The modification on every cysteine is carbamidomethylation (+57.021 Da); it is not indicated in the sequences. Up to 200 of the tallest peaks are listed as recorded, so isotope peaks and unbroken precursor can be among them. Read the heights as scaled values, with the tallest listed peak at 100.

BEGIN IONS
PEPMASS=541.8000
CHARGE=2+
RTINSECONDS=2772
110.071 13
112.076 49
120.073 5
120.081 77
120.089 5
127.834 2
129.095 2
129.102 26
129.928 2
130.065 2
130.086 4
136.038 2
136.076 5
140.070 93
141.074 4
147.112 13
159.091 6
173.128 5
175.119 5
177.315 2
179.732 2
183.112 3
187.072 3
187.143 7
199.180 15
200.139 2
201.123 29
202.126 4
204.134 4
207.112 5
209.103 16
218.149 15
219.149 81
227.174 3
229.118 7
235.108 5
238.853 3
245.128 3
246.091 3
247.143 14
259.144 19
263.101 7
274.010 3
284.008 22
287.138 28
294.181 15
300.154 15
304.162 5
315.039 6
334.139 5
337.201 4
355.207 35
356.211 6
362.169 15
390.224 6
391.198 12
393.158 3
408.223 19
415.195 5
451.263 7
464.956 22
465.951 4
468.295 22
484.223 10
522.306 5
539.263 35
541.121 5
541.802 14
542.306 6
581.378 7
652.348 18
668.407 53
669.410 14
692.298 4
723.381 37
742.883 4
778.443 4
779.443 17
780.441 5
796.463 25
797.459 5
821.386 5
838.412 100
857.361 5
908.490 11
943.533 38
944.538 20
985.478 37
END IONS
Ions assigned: 147.11 = y1+ +K, 218.15 = y2+ +A, 355.21 = y3+ +H, 468.30 = y4+ +I, 581.38 = y5+ +I, 668.41 = y6+ +S, 796.46 = y7+ +Q, 943.53 = y8+ +F, 140.07 = b1+ +(+42.01)-P, 287.14 = b2+ +F, 415.20 = b3+ +Q, 129.10 = y1-H2O+, 130.09 = y1-NH3+, 200.14 = y2-H2O+, 201.12 = y2-NH3+, 451.26 = y4-NH3+, 779.44 = y7-NH3+, 390.22 = y7-NH3++, 484.22 = b4-H2O+, 112.08 = a1+, 259.14 = a2+, 541.80 = p++, 199.18 = internal II-CO, 209.10 = internal HA, 227.17 = internal II, 110.07 = immonium H, 120.08 = immonium F, 141.07 = b1+ isotope, 202.13 = y2-NH3+ isotope, 356.21 = y3+ isotope, 542.31 = p++ isotope, 669.41 = y6+ isotope, 780.44 = y7-NH3+ isotope, 944.54 = y8+ isotope
Top hit: (+42.01)-PFQSIIHAK [probable]
PTMs: acetylation on the N-terminus
Calculated monoisotopic mass: 1081.5920 Da
Error: -6.1 ppm
Cleavages seen: 8 of 8
Taxon: Homo sapiens
Precursor neutral mass: 1081.585 Da
Residues whose order the peaks leave open: none

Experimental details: Sample species: Homo sapiens. The protein sample was treated with trypsin for digestion. Acquired with HCD fragmentation.